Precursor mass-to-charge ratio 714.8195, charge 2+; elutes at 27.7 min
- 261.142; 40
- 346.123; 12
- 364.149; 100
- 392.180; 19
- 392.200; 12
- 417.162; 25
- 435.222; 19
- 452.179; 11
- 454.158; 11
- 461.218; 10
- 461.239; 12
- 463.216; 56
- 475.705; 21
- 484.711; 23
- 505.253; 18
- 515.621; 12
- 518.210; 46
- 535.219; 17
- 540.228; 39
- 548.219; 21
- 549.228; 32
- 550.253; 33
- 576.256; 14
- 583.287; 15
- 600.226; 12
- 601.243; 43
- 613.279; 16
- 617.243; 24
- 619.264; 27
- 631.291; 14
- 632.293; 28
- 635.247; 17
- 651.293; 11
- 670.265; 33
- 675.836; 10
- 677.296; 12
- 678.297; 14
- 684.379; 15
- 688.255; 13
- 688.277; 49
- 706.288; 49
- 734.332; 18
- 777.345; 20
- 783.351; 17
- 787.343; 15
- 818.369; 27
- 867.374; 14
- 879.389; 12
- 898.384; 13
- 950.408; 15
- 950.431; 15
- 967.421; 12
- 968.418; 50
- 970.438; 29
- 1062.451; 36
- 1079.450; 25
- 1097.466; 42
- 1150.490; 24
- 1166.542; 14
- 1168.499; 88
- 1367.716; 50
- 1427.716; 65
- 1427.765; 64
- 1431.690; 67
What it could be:
1) AEYVSTTDTEALE (very high, 99%)
Molecular formula: C60H93N13O27; Calculated mass: 1427.6304 Da; Mass error: -4.2 ppm; Matched intensity: 36%; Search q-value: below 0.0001; Protein's organism: Caulobacter vibrioides; Neutral mass: 1427.624 Da; Order not shown by the fragments: A1-Y3, L12-E13
Annotation:
| m/z | ion |
|---|---|
| 261.142 | y2+ |
| 461.218 | y4+ |
| 677.296 | y6+ |
| 879.389 | y8+ |
| 364.149 | b3+ |
| 463.216 | b4+ |
| 550.253 | b5+ |
| 651.293 | b6+ |
| 867.374 | b8+ |
| 968.418 | b9+ |
| 1097.466 | b10+ |
| 1168.499 | b11+ |
| 734.332 | b7-H2O+ |
| 950.408 | b9-H2O+ |
| 1079.450 | b10-H2O+ |
| 1150.490 | b11-H2O+ |
| 435.222 | a4+ |
| 346.123 | int. DTE |
| 392.180 | int. EYV |
| 417.162 | int. DTEA |

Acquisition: This sample is of Caulobacter vibrioides NA1000 origin. Recorded for this sample: strain: NA1000; medium: PYE. Peptides were produced with trypsin as the protease. MS instrument: timsTOF Pro.